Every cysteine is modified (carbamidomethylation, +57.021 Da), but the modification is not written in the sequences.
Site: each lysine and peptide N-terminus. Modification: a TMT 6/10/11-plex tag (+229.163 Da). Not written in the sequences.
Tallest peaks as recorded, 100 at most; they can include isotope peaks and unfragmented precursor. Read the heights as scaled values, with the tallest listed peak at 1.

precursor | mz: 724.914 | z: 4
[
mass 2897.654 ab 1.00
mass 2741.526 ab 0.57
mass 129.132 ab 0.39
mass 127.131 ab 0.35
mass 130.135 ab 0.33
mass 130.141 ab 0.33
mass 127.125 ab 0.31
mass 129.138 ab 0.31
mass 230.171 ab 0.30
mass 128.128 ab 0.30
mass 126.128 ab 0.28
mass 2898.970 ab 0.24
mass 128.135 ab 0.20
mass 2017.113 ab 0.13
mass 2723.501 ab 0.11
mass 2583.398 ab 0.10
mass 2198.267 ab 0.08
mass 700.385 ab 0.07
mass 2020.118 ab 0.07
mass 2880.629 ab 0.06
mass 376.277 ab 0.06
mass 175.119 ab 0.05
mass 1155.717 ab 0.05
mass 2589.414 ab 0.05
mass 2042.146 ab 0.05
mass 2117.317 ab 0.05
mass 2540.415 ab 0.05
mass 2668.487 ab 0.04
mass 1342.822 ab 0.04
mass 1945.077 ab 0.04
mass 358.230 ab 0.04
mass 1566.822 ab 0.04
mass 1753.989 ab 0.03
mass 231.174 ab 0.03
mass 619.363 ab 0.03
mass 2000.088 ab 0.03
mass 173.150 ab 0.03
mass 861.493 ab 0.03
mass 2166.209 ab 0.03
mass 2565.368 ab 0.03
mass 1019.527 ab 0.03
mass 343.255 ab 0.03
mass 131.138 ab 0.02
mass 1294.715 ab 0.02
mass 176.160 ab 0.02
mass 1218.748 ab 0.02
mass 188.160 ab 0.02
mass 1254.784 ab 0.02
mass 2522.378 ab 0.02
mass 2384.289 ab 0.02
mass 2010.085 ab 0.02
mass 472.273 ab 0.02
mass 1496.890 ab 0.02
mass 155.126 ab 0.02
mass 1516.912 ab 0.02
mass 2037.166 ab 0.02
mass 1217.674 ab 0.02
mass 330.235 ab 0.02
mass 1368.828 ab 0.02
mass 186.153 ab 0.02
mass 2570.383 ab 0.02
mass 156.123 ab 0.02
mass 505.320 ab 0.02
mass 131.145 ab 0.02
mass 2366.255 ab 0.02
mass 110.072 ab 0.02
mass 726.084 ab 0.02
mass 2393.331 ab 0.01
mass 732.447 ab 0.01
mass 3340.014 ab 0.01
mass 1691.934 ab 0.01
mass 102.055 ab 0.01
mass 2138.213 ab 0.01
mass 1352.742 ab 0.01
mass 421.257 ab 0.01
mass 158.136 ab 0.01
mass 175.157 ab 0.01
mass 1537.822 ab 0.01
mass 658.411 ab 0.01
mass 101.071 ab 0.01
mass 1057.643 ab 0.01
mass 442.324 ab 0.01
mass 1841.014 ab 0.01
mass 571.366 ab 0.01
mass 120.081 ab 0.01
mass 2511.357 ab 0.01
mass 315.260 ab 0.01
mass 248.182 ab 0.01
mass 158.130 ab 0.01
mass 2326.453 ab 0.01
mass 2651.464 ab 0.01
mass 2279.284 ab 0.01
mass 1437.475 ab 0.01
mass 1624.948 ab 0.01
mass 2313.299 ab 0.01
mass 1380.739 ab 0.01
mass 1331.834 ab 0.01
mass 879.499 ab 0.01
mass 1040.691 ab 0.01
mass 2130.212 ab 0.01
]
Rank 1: QNLDKCYGQIKELNEK [probable, 90%]
Molecular formula: C116[13C]16H218N28[15N]4O37S | Matched intensity: 50% | Cleavages seen: 13 of 15 | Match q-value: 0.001 | Protein's organism: Homo sapiens | Observed mass: 2895.627 Da
Annotation: y1+ at 376.277, y2+ at 505.320, y3+ at 619.363, y4+ at 732.447, y5+ at 861.493, y6+ at 1218.748, y7+ at 1331.834, y9+ at 1516.912, b1+ at 358.230, b2+ at 472.273, b4+ at 700.385, b5+ at 1057.643, b6+ at 1217.674, b7+ at 1380.739, y15-NH3+ at 2522.378, a1+ at 330.235, a7+ at 1352.742, Q immonium at 101.071, E immonium at 102.055, tag ion at 230.171, reporter at 126.128, reporter at 127.125, reporter at 127.131, reporter at 128.128, reporter at 128.135, reporter at 129.132, reporter at 129.138, reporter at 130.135, reporter at 130.141, reporter at 131.138, reporter at 131.145, tag ion M+1 at 231.174

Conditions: Sample species: Homo sapiens. Conditions of this sample: strain: iPSC line with NKX2-1 GFP and SFTPC tdTomato reporters; material: iPSC-derived alveolar epithelial type 2 cells; genotype: doxycycline-inducible KRAS G12D in AAVS1; extract: whole proteome; tmt mix: doxycycline vs vehicle. The protease here was trypsin. Measurements were performed with Q Exactive HF-X as the instrument. These are deconvoluted peaks, so an ion of higher charge, the precursor included, can appear at its 1+ m/z.